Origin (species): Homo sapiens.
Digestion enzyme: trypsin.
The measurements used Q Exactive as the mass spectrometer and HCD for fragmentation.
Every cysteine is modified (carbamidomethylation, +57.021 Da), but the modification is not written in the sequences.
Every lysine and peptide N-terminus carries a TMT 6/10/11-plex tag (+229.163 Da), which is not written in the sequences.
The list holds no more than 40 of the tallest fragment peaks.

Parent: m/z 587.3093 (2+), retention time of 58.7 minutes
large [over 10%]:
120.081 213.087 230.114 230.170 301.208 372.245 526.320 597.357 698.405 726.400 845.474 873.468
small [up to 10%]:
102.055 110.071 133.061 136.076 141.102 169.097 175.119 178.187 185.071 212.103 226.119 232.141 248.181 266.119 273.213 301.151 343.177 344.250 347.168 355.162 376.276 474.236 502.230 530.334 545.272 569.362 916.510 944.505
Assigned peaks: y1 +N 133.061 | y2 +P 230.114 | y3 +A 301.151 | b1 +A 301.208 | b2 +A 372.245 | b4 +PG 526.320 | b5 +A 597.357 | b6 +E 726.400 | b7 +F 873.468 | b8 +A 944.505 | y2-H2O 212.103 | y2-NH3 213.087 | a1 273.213 | a2 344.250 | a5 569.362 | a6 698.405 | a7 845.474 | a8 916.510 | internal-AP-CO 141.102 | internal-AP 169.097 | internal-APG 226.119 | internal-PGAE 355.162 | internal-PGAEF 502.230 | Imm-E 102.055 | Imm-F 120.081 | cleaved tag 230.170
Sequence: AAPGAEFAPN, 99%
Theoretical neutral mass: 1172.6029 Da
Explained intensity: 90%
Backbone bonds with an ion: 8 of 9
Protein match: Non-POU domain-containing octamer-binding protein (NONO, Q15233)
Residues: 457-466
Specificity: one end was not made by the enzyme
Order taken from the database: P3-G4